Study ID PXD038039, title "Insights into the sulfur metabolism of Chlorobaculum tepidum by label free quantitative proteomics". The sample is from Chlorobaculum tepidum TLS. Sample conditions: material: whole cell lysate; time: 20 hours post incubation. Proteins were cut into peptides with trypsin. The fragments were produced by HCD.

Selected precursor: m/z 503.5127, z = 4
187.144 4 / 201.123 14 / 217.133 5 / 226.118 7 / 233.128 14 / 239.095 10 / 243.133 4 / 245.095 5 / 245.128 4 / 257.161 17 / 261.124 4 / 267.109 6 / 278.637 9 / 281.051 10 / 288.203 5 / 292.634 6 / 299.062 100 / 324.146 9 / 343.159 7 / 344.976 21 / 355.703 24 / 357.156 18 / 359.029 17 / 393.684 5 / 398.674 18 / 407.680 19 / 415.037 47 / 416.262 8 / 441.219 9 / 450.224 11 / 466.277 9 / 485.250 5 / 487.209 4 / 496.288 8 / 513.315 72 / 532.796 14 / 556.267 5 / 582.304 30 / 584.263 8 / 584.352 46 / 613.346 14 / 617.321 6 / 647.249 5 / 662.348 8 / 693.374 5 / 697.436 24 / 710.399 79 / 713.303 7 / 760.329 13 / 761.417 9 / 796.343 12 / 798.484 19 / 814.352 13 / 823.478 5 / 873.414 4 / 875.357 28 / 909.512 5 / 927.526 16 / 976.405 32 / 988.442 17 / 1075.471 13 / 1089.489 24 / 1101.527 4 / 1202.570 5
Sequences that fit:
  VTDIMRDEDLLPFYRK	90%
Formula: C90H143N23O27S
Monoisotopic mass: 2010.0244 Da
Matched intensity: 19%
Backbone bonds with an ion: 6 of 15
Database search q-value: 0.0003
Observed mass: 2010.022 Da
Order not fixed by the main ion series: V1-T2, D3-D9, Y14-K16
Explained peaks:
b2: 201.123
y5++: 355.703
y3: 466.277
y9-NH3++: 582.304
y4: 613.346
y5-NH3: 693.374
y5: 710.399
y6: 823.478
b9: 1075.471